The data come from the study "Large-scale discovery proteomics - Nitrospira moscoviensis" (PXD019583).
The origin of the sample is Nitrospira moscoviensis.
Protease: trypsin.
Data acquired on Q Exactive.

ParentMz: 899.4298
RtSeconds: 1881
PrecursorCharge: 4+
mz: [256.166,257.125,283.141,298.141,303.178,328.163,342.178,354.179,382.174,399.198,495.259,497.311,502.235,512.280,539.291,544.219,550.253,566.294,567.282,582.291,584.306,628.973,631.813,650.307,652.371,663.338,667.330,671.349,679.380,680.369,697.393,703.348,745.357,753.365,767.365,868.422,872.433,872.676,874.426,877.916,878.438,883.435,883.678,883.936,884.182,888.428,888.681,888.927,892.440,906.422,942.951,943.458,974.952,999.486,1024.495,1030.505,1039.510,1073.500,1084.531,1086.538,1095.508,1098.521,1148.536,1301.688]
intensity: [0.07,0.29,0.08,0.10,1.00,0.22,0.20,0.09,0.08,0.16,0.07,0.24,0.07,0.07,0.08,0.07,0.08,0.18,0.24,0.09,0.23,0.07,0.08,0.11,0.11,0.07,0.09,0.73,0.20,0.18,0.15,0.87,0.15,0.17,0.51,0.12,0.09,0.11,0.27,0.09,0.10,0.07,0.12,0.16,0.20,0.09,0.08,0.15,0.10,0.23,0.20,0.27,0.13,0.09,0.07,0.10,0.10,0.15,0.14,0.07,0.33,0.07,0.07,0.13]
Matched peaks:
mz,ion
303.178,y3 +AGR
1148.536,y11
703.348,y13^2+ +TR
877.916,y16^2+ +YAD
906.422,y17^2+ +G
974.952,y18^2+ +H
650.307,y18^3+
257.125,b3 +AAN
328.163,b4 +A
399.198,b5 +A
512.280,b6 +L
892.440,b19^2+
1095.508,b23^2+
671.349,y13-CH4SO^2+
874.426,y17-CH4SO^2+
942.951,y18-CH4SO^2+
382.174,b5-NH3
495.259,b6-NH3
566.294,b7-NH3
679.380,b8-NH3
883.435,b19-H2O^2+
883.936,b19-NH3^2+
256.166,int. AAL
943.458,y18-CH4SO^2+ isotope
Peptide: AANAALALTEGGLAAAEIHGYADTRPVM[+15.9949]ANTTDAGR + a calcium ion in place of two protons (+37.947 Da) (site open) [tentative, 40%]